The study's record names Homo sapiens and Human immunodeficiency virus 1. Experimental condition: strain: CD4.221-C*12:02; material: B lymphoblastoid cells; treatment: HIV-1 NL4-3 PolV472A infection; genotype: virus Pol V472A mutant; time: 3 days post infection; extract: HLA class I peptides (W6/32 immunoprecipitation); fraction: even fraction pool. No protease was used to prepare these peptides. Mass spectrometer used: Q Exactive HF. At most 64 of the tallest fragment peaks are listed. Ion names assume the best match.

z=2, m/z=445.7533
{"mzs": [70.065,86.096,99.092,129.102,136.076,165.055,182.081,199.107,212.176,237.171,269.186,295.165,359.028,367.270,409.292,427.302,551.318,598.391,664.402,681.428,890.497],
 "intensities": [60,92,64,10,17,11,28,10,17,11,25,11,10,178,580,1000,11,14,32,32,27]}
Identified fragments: y1 +Y (182.081), y2 +I (295.165), b2 +PT (199.107), p (890.497), immonium P (70.065), immonium L/I (86.096), immonium Y (136.076)
Possible identities: {"PTGVLQIY": "highly likely, 90%"}
Mods: none | Elemental formula: C42H67N9O12 | Theoretical neutral mass: 889.4909 Da | Bond coverage: 3 of 7 | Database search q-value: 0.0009 | Protein's organism: Homo sapiens | Measured neutral mass: 889.492 Da